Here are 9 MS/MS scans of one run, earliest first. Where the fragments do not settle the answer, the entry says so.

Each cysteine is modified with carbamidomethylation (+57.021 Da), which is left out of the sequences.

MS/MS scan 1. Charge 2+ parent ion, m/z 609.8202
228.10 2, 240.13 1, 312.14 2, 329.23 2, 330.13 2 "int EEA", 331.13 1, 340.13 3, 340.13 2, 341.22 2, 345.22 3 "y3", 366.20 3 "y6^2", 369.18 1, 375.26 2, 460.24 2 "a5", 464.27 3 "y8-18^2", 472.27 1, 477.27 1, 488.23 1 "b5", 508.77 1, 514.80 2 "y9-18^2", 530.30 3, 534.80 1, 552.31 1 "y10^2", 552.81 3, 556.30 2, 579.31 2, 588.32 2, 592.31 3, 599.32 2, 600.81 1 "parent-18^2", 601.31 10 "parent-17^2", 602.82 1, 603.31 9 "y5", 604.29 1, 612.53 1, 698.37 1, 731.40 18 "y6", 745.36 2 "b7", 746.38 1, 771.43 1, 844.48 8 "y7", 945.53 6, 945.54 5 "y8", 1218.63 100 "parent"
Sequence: N[+0.9840]GTTLKEEAVR (98%)
PTMs: deamidation on N1
Chemical formula: C50H87N15O20
Cleavages seen: 7 of 10
Protein match: Fumarate hydratase class II (fumC, A0A1J7CDX7)

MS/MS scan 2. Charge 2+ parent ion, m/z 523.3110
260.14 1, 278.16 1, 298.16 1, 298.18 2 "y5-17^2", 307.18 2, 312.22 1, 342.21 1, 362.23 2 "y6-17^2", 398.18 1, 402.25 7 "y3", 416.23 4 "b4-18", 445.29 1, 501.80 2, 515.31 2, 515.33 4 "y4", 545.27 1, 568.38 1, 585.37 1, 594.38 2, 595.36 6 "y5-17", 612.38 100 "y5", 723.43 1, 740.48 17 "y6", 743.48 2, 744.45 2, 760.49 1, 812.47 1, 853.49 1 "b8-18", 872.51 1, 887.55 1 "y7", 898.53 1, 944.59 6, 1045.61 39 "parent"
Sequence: TGFKPIVQR (99%)
PTMs: none
Chemical formula: C48H80N14O12
Cleavages seen: 5 of 8
Protein match: TonB-dependent receptor, plug (Fjoh_0928, A5FLE9)

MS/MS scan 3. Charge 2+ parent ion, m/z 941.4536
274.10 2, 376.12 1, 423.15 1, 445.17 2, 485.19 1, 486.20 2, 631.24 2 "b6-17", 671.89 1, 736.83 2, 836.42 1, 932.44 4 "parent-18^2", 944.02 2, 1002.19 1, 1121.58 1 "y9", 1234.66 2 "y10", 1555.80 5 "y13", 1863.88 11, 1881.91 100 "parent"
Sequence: NPDTGYLNGEQYNIRK (60%)

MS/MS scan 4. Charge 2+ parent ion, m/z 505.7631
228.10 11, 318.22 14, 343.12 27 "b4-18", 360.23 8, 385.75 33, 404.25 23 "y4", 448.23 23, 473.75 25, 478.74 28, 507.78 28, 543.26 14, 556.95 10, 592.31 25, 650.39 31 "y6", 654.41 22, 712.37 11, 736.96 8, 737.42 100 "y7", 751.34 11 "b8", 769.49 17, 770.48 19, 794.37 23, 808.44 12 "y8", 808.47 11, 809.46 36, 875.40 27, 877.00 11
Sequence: DSASFVSGLK (99%)
PTMs: none
Chemical formula: C44H71N11O16
Cleavages seen: 5 of 9

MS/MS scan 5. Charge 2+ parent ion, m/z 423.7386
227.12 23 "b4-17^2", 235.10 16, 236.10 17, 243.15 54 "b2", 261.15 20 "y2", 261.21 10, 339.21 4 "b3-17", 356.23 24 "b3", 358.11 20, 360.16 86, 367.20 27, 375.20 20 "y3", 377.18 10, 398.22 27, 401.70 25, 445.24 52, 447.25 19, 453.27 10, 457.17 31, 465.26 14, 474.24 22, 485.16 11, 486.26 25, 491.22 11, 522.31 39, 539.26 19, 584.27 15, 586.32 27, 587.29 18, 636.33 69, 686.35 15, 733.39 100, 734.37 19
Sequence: KNINNNK via the M+2 peak (45%); or LPDFINK (5%)
The fragments do not clearly separate these candidates.

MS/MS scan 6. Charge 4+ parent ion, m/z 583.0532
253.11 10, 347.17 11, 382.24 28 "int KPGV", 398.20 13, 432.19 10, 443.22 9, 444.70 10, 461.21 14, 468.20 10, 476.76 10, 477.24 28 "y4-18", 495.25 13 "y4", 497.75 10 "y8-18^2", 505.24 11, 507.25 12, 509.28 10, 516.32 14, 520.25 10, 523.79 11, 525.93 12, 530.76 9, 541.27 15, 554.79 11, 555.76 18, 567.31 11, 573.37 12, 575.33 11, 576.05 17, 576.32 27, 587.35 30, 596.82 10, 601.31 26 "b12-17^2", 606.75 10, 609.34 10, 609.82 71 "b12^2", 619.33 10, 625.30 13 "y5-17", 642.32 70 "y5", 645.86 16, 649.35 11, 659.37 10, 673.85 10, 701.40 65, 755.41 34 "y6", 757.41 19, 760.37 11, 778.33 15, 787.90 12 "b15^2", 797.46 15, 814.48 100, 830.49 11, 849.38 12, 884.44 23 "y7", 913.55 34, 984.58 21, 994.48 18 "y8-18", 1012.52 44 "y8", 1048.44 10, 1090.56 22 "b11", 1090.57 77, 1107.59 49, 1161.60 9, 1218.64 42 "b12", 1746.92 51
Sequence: HNIKPGVATGDQVQEIFNYAK (90%)
PTMs: none
Chemical formula: C104H161N29O32
Cleavages seen: 7 of 20

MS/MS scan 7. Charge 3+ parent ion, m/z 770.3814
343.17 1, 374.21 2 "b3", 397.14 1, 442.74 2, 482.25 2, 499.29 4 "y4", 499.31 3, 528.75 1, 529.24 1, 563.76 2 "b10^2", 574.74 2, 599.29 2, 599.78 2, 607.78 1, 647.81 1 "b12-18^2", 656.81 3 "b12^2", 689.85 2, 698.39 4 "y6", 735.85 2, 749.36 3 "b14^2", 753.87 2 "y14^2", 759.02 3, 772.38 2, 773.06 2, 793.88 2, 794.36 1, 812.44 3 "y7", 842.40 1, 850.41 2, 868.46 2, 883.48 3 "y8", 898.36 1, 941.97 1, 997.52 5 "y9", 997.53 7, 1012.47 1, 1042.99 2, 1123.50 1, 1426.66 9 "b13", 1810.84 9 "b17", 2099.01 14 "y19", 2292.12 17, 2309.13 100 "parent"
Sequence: PIYDSNLHDASVNANAQPNIR (90%)
PTMs: none
Chemical formula: C98H153N31O34
Cleavages seen: 9 of 20
Protein match: Lipid A deacylase LpxR family protein (SAMN05444388_111132, A0A1M5TH62)

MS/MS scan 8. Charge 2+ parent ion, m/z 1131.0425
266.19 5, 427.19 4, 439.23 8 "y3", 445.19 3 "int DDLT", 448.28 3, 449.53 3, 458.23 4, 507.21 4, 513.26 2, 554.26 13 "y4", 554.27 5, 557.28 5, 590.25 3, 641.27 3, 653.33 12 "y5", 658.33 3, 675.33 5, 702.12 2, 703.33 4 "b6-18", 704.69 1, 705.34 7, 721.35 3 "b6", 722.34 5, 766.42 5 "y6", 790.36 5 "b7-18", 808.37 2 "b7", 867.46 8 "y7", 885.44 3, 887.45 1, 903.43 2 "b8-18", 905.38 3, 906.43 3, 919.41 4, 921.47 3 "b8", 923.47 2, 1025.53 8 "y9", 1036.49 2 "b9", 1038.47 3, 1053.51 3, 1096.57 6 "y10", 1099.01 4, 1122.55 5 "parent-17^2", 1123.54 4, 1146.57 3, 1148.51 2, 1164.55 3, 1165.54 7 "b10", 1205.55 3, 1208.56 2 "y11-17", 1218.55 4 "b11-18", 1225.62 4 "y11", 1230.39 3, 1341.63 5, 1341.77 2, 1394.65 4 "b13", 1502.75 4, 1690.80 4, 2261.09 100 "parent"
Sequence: IDDLTYSIDEAGTTIVN[+0.9840]TYR (85%); or IDDLTYSIDEAGTTIVNTYR[+0.9840] (10%)
Positional isomers that this scan does not fully resolve.
PTMs: deamidation on N17
Chemical formula: C98H153N23O38
Cleavages seen: 11 of 19

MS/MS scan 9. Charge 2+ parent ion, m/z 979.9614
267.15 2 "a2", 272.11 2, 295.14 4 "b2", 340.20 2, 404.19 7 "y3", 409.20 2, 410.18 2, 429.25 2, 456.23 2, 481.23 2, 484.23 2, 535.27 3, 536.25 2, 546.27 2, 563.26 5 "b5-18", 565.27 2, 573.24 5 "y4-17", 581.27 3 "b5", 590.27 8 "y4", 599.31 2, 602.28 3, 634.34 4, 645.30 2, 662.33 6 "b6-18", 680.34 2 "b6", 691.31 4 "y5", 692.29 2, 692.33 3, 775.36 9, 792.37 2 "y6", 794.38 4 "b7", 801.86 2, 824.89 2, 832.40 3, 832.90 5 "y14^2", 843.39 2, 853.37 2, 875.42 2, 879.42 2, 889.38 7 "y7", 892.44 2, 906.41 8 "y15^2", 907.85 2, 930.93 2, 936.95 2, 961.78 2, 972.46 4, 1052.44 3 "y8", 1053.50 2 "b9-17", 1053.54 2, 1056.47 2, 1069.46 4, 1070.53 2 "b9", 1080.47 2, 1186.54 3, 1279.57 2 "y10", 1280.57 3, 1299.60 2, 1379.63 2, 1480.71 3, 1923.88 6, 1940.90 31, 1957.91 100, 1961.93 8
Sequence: FFNATVNLYN[-17.0265]TTWNDR (60%); or FFNATVN[-17.0265]LYNTTWNDR (10%)
Positional isomers that this scan does not fully resolve.

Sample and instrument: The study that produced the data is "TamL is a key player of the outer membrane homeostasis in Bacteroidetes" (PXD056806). Biological source: Flavobacterium johnsoniae. The study asks what the TamA-like lipoprotein TamL does in the Bacteroidota Flavobacterium johnsoniae, using an IPTG-controlled TamL depletion strain. Cells were grown with IPTG (TamL expressed) or without it (TamL depleted), and outer membrane fractions and outer membrane vesicles were compared by label-free proteomics, with lipidomics and pull-downs as further analyses. Sample details: medium: CYE medium. The digesting enzyme was trypsin. The peptides were measured on timsTOF Pro.